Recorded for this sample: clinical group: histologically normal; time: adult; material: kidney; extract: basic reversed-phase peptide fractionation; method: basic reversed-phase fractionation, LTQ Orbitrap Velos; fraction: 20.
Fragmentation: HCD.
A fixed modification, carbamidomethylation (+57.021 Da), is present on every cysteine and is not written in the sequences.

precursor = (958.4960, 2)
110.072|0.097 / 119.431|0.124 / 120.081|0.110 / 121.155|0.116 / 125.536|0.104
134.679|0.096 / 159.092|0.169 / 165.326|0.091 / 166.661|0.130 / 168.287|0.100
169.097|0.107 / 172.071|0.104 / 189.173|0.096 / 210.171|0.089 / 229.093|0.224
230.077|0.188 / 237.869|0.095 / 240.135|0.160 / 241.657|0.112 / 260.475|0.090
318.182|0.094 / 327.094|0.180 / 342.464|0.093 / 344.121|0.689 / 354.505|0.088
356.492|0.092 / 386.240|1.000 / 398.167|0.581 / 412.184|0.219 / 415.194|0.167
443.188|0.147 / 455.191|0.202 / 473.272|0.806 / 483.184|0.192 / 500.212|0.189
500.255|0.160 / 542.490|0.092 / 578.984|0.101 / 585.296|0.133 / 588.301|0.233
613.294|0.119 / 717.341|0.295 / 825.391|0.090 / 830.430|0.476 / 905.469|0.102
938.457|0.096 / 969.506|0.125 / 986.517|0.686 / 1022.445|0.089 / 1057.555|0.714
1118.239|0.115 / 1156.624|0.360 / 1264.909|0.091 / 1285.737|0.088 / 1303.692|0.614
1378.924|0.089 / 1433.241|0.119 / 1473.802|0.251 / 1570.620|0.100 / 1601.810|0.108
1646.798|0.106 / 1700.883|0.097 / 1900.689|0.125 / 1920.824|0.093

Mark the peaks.
386.240  y4
473.272  y5 +S
588.301  y6 +D
717.341  y7 +E
830.430  y8 +L
986.517  y10 +GV
1057.555  y11 +A
1156.624  y12 +V
1303.692  y13 +F
1473.802  y15 +GI
229.093  b3 +GGN
344.121  b4 +D
443.188  b5 +V
500.212  b6 +G
613.294  b7 +I
327.094  b4-NH3
483.184  b6-NH3
415.194  a5
169.097  internal PA
172.071  internal GN
230.077  internal ND
240.135  internal PAA
318.182  internal GIF
120.081  F immonium

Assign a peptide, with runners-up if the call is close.
GGNDVGIFVAGVLEDSPAAK
Conf.: 99%

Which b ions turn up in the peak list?
b3, b4, b5, b6 and b7.

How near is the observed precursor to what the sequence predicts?
Theory gives m/z 958.4916; the error is then +4.6 ppm.

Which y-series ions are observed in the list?
y4, y5, y6, y7, y8, y10, y11, y12, y13 and y15.